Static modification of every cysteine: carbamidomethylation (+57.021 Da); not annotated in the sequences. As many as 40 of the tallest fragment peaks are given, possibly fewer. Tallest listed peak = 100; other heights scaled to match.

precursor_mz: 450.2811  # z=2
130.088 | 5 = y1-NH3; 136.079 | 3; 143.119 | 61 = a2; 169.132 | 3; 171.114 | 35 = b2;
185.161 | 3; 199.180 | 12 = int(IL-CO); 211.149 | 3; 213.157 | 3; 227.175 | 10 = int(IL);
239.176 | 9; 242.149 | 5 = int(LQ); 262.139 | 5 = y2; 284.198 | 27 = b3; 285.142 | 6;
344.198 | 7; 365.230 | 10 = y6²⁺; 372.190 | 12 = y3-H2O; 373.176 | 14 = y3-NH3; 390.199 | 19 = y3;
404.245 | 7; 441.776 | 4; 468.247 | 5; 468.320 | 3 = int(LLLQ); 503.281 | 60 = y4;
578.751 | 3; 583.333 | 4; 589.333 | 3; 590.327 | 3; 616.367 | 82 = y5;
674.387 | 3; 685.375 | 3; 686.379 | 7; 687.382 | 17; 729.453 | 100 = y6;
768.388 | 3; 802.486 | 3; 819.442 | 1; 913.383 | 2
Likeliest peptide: GILLLQDK [0.99]
Chemical formula: C41H74N10O12 | Mass error: -1.2 ppm | Matched intensity: 81% | Backbone bonds with an ion: 5 of 7 | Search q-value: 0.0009 | Protein match: low-specificity L-threonine aldolase (LOC101513360, A0A1S2XWH2) | Neutral mass: 898.548 Da

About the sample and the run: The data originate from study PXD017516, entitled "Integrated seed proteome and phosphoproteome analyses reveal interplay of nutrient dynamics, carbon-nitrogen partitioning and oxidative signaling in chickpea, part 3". Sample species: Cicer arietinum. Digestion of the proteins employed trypsin. Spectra were acquired on TripleTOF 6600.